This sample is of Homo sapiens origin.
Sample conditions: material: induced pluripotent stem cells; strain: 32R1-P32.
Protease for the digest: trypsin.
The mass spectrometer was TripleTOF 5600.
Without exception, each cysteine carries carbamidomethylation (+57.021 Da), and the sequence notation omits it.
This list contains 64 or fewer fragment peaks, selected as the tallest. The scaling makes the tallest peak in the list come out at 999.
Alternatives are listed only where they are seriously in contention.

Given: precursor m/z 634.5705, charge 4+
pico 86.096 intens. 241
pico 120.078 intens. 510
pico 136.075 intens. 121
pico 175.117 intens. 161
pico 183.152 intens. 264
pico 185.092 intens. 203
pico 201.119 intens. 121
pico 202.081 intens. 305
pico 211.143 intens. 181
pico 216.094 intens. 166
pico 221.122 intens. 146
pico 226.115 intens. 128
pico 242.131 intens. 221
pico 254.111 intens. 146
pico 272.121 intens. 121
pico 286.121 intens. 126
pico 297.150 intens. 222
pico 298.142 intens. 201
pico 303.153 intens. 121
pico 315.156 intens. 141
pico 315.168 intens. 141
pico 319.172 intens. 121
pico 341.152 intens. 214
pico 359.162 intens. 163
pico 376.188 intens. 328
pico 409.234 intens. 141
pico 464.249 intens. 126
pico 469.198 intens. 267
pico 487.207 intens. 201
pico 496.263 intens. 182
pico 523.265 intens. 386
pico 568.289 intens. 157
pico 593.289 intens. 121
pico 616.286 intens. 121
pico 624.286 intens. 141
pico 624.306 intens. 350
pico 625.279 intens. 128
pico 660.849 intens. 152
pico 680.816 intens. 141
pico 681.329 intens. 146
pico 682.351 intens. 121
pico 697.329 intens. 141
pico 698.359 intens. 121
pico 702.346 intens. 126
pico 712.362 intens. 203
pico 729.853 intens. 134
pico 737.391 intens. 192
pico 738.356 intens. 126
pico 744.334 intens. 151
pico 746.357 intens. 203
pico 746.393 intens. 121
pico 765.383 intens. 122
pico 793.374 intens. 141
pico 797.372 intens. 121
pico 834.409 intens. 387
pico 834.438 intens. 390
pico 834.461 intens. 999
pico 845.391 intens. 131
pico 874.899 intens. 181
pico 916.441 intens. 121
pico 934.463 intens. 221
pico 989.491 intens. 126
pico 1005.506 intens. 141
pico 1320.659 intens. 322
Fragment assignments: 175.117 y1; 319.172 y3; 376.188 y4; 523.265 y5; 624.306 y6; 737.391 y7; 834.438 y8; 1320.659 y13; 202.081 b2; 315.168 b3; 934.463 b10; 1005.506 b11; 359.162 y4-17; 298.142 b3-17; 712.362 b8-18; 916.441 b10-18; 254.111 int PSS-18; 272.121 int PSS; 86.096 imm(L/I)
Peptide: NSILASSGFGAPLPSSSQPLTFGSGR, 0.90
Modified residues: none | Chemical formula: C111H175N31O37 | Calculated monoisotopic mass: 2534.2765 Da | Intensity explained: 34% | Cleavages seen: 12 of 25 | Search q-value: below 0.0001 | From protein: Lysine-specific demethylase 3B (KDM3B, Q7LBC6) | Order taken from the database: N1-S2, L4-G10, P12-L13, P14-Q18, S24-G25